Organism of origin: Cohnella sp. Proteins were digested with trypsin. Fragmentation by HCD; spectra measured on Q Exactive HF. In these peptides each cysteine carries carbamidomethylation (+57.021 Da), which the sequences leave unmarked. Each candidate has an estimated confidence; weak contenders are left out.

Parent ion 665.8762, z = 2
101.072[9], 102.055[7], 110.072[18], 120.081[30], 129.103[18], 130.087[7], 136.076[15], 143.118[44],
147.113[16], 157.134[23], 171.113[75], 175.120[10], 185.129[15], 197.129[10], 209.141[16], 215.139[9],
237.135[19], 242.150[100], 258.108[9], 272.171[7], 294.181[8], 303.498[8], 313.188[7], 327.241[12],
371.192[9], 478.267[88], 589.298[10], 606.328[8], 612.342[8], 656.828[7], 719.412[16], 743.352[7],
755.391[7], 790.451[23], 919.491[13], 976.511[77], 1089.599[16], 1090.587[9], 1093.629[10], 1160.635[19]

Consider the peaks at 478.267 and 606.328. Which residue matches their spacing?
Delta = 128.061; match: glutamine (Q) (residue mass 128.059).

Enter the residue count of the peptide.
It has 13 residues.

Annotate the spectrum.
147.113  y1 +K
294.181  y2 +F
478.267  y4 +PS
606.328  y5 +Q
719.412  y6 +L
790.451  y7 +A
919.491  y8 +E
976.511  y9 +G
1089.599  y10 +L
1160.635  y11 +A
171.113  b2 +AV
242.150  b3 +A
612.342  b7
129.103  y1-H2O
130.087  y1-NH3
589.298  y5-NH3
143.118  a2
157.134  AL-CO internal
185.129  AL internal
258.108  GEA internal
313.188  ALQ internal
371.192  ALGE internal
101.072  Q immonium
102.055  E immonium
120.081  F immonium

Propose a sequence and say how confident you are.
AVALGEALQPSFK (prob. 0.99)

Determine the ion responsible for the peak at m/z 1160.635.
m/z 1160.635 is due to y11, that is, the last 11 residues (ALGEALQPSFK), charge 1+.